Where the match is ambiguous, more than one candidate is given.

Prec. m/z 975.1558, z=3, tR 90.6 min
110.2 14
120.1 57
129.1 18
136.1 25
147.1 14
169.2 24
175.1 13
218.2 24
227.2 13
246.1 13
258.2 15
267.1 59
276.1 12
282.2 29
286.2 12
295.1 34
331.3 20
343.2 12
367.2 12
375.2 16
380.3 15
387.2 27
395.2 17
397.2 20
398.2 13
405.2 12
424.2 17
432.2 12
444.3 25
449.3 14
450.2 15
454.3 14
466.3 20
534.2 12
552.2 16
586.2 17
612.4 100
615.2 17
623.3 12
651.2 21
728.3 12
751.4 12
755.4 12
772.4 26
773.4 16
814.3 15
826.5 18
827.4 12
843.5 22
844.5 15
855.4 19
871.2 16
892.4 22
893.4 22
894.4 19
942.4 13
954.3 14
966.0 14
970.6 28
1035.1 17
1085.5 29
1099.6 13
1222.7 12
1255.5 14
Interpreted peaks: 120.1: imm F, 129.1: y1-H2O+, 136.1: imm Y, 147.1: y1+, 218.2: y2+, 258.2: y5++, 267.1: a2+, 295.1: b2+, 331.3: y3+, 424.2: b3+, 444.3: y4+, 534.2: b4-H2O+, 552.2: b4+, 612.4: y6+, 728.3: a6+, 826.5: y8+, 827.4: y8+ M+1, 855.4: b7+, 970.6: y10+, 1035.1: y20++, 1085.5: y11+
Suggested sequence: FFEQM[+15.9949]GVPTHLSDYGLDGSTIPALLAK - very high, 99%
PTMs: oxidation on M5; Elemental formula: C133H203N31O41S; Error: -0.6 ppm; Explained intensity: 45%; Bonds covered: 13 of 26; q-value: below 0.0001; Measured neutral mass: 2922.446 Da; Order not shown by the fragments: M5-V7, P8-L16, G18-S19, T20-I21

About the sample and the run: The sample material stems from Salmonella phage SPN3US. Sample details: material: cells; medium: M9CA medium with glucose. Protease: trypsin. Analysis was carried out on Orbitrap Fusion Lumos. MS2 resolution: low (0.5 m/z tolerance).